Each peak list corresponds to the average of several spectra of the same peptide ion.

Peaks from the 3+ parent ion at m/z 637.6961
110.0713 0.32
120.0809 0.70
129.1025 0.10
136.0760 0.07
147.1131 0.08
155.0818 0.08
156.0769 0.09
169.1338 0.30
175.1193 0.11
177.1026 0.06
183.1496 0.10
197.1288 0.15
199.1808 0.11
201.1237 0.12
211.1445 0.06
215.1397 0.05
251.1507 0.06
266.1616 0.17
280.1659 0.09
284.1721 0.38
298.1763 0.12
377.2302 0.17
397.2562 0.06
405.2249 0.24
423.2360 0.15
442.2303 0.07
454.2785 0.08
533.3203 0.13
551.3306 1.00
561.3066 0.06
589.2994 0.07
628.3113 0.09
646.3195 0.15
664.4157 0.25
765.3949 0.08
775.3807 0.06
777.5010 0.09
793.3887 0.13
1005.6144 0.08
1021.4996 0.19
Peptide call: PVTSGFGFIDLIIPGLHK
Est. probability: 99%
PTMs: none
Monoisotopic mass: 1910.0666 Da
Intensity explained: 85%
Residues whose order the peaks leave open: P1-V2, S4-G5
Ion assignments: 110.0713 -> immonium H; 120.0809 -> immonium F; 129.1025 -> y1-H2O+; 147.1131 -> y1+; 155.0818 -> internal PG; 169.1338 -> a2+; 183.1496 -> internal IP-CO; 197.1288 -> b2+; 201.1237 -> internal VT; 211.1445 -> internal IP; 251.1507 -> internal LH; 266.1616 -> y2-H2O+; 280.1659 -> b3-H2O+; 284.1721 -> y2+; 298.1763 -> b3+; 397.2562 -> y3+; 405.2249 -> internal PGLH; 442.2303 -> b5+; 454.2785 -> y4+; 551.3306 -> y5+; 561.3066 -> a6+; 589.2994 -> b6+; 628.3113 -> b7-H2O+; 646.3195 -> b7+; 664.4157 -> y6+; 765.3949 -> a8+; 775.3807 -> b8-H2O+; 777.5010 -> y7+; 793.3887 -> b8+; 1005.6144 -> y9+; 1021.4996 -> b10+

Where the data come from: Biological source: Escherichia coli. Dissociation method: HCD.